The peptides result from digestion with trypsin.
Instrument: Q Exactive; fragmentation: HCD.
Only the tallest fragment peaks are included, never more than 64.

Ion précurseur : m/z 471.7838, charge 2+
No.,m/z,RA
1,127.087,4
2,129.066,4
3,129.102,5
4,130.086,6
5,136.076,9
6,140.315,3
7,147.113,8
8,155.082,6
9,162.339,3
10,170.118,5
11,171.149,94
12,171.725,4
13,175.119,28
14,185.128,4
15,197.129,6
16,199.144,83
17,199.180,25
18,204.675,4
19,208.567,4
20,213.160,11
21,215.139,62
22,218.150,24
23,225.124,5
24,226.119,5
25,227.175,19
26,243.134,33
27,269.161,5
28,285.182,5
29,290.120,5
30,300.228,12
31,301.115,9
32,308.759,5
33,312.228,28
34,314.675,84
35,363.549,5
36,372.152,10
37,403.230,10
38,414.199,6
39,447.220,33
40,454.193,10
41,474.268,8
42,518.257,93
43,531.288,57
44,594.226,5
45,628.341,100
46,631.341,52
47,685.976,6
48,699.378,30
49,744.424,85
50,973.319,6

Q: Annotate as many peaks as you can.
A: [(147.113, "y1 +K"), (218.150, "y2 +A"), (447.220, "y5 +GGD"), (518.257, "y6 +A"), (631.341, "y7 +I"), (744.424, "y8 +L"), (199.144, "b2 +VV"), (312.228, "b3 +L"), (129.102, "y1-H2O"), (130.086, "y1-NH3"), (171.149, "a2"), (129.066, "internal AG"), (185.128, "internal IA"), (199.180, "internal LI-CO"), (213.160, "internal VL"), (227.175, "internal LI"), (301.115, "internal AGGD")]

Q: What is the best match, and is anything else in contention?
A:
#1 VVLIAGGDAK (0.99)

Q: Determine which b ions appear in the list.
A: b2 and b3.